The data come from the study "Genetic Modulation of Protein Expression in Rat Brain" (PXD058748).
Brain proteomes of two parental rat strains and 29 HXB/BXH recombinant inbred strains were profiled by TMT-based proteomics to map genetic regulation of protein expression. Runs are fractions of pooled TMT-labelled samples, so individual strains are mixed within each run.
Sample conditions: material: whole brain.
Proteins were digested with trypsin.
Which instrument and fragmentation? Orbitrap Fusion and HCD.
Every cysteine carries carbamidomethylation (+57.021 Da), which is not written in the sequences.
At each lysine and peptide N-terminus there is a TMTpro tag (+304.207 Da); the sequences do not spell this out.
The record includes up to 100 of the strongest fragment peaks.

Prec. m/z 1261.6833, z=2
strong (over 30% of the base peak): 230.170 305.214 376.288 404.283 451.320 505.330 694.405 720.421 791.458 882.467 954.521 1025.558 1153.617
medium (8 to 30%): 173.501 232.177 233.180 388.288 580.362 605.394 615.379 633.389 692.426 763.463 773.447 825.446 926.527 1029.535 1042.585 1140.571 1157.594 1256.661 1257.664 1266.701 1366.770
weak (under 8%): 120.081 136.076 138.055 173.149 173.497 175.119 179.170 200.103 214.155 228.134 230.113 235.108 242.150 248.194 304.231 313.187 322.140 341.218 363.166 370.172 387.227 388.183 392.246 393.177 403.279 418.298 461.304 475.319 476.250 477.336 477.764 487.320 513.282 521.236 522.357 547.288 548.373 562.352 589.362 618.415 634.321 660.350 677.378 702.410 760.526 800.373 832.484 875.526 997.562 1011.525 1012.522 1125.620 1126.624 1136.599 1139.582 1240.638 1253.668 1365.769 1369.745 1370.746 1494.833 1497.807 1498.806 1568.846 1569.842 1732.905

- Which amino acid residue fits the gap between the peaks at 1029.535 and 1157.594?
  Observed difference: 128.059. Matching residue: glutamine (Q). Residue mass: 128.059.

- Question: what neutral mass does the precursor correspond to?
  From (m/z − 1.00728) × 2 we get 2521.352 Da.

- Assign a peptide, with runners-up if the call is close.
  VTQSAYAQIVQFGMNEK (near certain)

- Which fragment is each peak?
  imm(F): 120.081
imm(Y): 136.076
AQ internal: 200.103
QI-CO internal: 214.155
VQ internal: 228.134
TQ internal: 230.113
AY internal: 235.108
QI internal: 242.150
intact tag: 305.214
AQI internal: 313.187
SAY internal: 322.140
QIV internal: 341.218
YAQ internal: 363.166
a1: 376.288
TQSA internal: 388.183
SAYA internal: 393.177
b1: 404.283
y1: 451.320
YAQI internal: 476.250
a2: 477.336
b2-H2O: 487.320
b2: 505.330
y2-H2O: 562.352
y2: 580.362
a3: 605.394
b3-H2O: 615.379
b3: 633.389
y3-NH3: 677.378
a4: 692.426
y3: 694.405
b4-H2O: 702.410
b4: 720.421
a5: 763.463
b5-H2O: 773.447
b5: 791.458
y4: 825.446
y5: 882.467
a6: 926.527
b6: 954.521
a7: 997.562
y6-H2O: 1011.525
y6-H2O 13C: 1012.522
b7: 1025.558
y6: 1029.535
a8: 1125.620
a8 13C: 1126.624
b8-NH3: 1136.599
y7-H2O: 1139.582
y7-NH3: 1140.571
b8: 1153.617
y7: 1157.594
y8: 1256.661
y8 13C: 1257.664
b9: 1266.701
b10: 1365.769
y9: 1369.745
y9 13C: 1370.746
y10: 1497.807
y10 13C: 1498.806
y11: 1568.846
y11 13C: 1569.842

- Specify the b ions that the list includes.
  b1, b2, b3, b4, b5, b6, b7, b8, b9 and b10.

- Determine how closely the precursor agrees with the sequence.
  By calculation the m/z is 1261.6821, which means an error of +1.0 ppm.